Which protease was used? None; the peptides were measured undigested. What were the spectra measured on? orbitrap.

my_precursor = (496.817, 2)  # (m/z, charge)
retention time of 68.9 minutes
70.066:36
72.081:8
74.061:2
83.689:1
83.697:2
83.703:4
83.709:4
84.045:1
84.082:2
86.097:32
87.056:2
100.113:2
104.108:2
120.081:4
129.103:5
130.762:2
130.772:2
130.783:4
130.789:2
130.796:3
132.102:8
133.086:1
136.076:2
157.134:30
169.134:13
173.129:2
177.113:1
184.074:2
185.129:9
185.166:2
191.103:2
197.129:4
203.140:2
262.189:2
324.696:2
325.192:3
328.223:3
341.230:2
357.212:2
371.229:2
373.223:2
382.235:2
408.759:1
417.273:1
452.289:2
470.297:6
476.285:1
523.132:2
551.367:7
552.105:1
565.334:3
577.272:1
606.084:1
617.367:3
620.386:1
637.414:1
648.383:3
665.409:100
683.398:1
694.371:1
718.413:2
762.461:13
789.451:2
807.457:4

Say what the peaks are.
* 132.102 = y1 +L
* 328.223 = y3 +PV
* 341.230 = b3 +ARI
* 551.367 = b5 +PL
* 665.409 = b6 +N
* 762.461 = b7 +P
* 648.383 = b6-NH3
* 324.696 = b6-NH3^2
* 373.223 = b7-NH3^2
* 637.414 = a6
* 169.134 = PV-CO internal
* 197.129 = PV internal
* 70.066 = imm(P)
* 72.081 = imm(V)
* 86.097 = imm(L/I)
* 87.056 = imm(N)

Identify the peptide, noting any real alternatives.
ARIPLNPVL
Confidence in the match: 0.98
Alternative assignments: none

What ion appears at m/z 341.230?
The peak at m/z 341.230 is assigned to b3, which represents the first 3 residues (ARI), charge 1+.